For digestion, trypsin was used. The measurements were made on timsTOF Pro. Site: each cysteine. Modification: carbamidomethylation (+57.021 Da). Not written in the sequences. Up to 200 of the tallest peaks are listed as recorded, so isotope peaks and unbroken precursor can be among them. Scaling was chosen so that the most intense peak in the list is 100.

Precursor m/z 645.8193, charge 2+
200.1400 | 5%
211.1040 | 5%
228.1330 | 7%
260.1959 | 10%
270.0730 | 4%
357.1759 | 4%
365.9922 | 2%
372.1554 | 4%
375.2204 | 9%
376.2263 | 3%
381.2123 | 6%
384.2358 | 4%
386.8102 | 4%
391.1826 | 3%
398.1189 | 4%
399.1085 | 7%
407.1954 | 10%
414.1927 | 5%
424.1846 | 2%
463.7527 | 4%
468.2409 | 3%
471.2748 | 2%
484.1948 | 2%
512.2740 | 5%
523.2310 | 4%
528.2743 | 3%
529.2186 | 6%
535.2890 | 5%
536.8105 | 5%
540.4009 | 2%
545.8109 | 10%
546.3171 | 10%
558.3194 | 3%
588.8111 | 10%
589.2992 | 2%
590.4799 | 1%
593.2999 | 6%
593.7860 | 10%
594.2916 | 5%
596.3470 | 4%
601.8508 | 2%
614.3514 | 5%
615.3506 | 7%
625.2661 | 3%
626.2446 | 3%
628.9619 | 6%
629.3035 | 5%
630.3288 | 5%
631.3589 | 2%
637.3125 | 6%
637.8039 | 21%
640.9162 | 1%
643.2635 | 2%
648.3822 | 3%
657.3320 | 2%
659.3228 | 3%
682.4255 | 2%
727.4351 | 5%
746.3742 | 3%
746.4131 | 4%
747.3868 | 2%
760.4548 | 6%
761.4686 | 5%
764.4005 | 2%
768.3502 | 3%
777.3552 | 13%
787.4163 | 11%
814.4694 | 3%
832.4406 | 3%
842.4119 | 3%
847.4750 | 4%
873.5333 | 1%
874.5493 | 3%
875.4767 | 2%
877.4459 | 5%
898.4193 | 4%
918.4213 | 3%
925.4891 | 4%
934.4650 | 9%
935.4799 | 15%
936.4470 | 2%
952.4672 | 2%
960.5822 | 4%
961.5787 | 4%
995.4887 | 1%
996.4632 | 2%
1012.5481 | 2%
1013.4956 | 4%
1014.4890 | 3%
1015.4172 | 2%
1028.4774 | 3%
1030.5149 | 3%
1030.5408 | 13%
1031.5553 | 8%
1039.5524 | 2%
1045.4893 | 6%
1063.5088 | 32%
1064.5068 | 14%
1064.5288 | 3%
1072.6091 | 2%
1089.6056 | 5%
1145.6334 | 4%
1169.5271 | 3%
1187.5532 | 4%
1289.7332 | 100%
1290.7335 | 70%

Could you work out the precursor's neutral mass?
In daltons, 1289.624, from (m/z − 1.00728) × 2.

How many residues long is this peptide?
11 amino acid residues.

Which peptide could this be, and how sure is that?
NLEGNDLKEMK
Match confidence: high, 99%

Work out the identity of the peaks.
200.1400 is a2 | 211.1040 is b2-NH3 | 228.1330 is b2 | 357.1759 is b3 | 407.1954 is y3 | 414.1927 is b4 | 535.2890 is y4 | 588.8111 is y10 2+ | 625.2661 is b6-H2O | 626.2446 is b6-NH3 | 631.3589 is y5-NH3 | 637.3125 is precursor-NH3 2+ | 643.2635 is b6 | 648.3822 is y5 | 746.3742 is y6-NH3 | 877.4459 is y7 | 934.4650 is y8 | 995.4887 is b9-H2O | 996.4632 is b9-NH3 | 1013.4956 is b9 | 1045.4893 is y9-H2O | 1063.5088 is y9 | 1064.5068 is y9 isotope
Probable second peptide in the scan: SLESLKEKDLK/2 at m/z 645.37, with 260.1959 is y2 | 375.2204 is y3 | 760.4548 is y6 | 787.4163 is b7 | 873.5333 is y7 | 1030.5408 is b9